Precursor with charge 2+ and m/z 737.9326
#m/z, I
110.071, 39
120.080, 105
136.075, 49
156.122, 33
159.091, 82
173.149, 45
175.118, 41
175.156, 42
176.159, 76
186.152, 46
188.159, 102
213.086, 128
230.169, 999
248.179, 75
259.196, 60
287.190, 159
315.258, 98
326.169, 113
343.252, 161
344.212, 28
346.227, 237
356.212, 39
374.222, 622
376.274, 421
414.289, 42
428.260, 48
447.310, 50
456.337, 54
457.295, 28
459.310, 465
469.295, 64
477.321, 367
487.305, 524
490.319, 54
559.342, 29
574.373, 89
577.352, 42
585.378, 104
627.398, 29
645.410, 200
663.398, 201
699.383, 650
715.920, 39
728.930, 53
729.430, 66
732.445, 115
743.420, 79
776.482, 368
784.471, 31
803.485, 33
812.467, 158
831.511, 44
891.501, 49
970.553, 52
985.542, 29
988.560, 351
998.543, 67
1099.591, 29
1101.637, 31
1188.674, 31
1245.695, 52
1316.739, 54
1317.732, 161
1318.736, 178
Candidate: (tmt)-GSLPDLWTK(tmt) (prob. 0.50) / (tmt)-GSIPDLWTK(tmt) (prob. 0.50)
Leucine and isoleucine cannot be told apart here.
Neutral mass: 1473.851 Da
Fragment matches, taking the likeliest candidate:
m/z 376.274: y1
m/z 477.321: y2
m/z 663.398: y3
m/z 776.482: y4
m/z 891.501: y5
m/z 988.560: y6
m/z 1101.637: y7
m/z 1188.674: y8
m/z 287.190: b1
m/z 374.222: b2
m/z 487.305: b3
m/z 699.383: b5
m/z 812.467: b6
m/z 998.543: b7
m/z 1099.591: b8
m/z 970.553: y6-H2O
m/z 356.212: b2-H2O
m/z 469.295: b3-H2O
m/z 259.196: a1
m/z 346.227: a2
m/z 459.310: a3
m/z 784.471: a6
m/z 728.930: prec-H2O^2+
m/z 213.086: internal PD
m/z 326.169: internal LPD
m/z 159.091: immonium W
m/z 230.169: tag ion
m/z 729.430: prec-H2O^2+ isotope

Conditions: Organism(s): Mus musculus. Conditions of this sample: material: CD4+ T cell blasts; extract: streptavidin affinity purification; mixed: p110δ-AviTag vs control pull-down, unstimulated vs TCR-stimulated. Digestion was done with trypsin. Instrument: Q Exactive Plus (fragmentation by HCD).